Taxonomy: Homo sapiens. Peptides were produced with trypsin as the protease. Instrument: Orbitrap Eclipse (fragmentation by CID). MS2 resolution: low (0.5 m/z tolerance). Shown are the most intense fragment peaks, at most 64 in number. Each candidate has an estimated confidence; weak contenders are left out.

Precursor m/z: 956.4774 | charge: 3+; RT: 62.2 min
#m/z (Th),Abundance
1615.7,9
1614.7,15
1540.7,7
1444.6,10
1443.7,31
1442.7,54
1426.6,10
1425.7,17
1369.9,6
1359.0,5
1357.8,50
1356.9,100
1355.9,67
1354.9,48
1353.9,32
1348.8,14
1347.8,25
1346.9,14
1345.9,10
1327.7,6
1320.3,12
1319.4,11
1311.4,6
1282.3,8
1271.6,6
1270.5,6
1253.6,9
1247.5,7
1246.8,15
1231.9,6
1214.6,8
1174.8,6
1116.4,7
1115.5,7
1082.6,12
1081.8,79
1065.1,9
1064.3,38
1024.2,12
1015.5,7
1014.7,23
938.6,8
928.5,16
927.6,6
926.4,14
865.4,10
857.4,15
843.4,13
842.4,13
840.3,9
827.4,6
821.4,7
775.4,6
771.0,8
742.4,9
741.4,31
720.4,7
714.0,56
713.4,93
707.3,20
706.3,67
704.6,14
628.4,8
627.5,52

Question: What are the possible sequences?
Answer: [TMTpro]-ASYDTLC[Carbamidomethyl]VLDGDK[TMTpro]DSVNC[Carbamidomethyl]AR (very strong, 99%)

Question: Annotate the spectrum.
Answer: y8^2 at 627.5, y10-H2O^2 at 704.6, y6 at 706.3, y6 iso1 at 707.3, y10^2 at 713.4, b4 or b11-H2O^2 at 741.4, y11^2 at 771.0, y7 at 821.4, y12^2 at 827.4, b5 at 842.4, b13^2 at 1024.2, y16^2 at 1064.3, b14^2 at 1081.8, b7 at 1115.5, b16^2 at 1174.8, b8 at 1214.6, b17^2 at 1231.9, y19^2 at 1246.8, y8 at 1253.6, b9 at 1327.7, y10 at 1425.7, y10 iso1 at 1426.6, b10 at 1442.7, b10 iso1 at 1443.7, y11 at 1540.7, b12 at 1614.7, b12 iso1 at 1615.7

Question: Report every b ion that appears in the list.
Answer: b5, b7, b8, b9, b10, b12, b13, b14, b16 and b17.

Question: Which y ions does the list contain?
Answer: y6, y7, y8, y10, y11, y12, y16 and y19.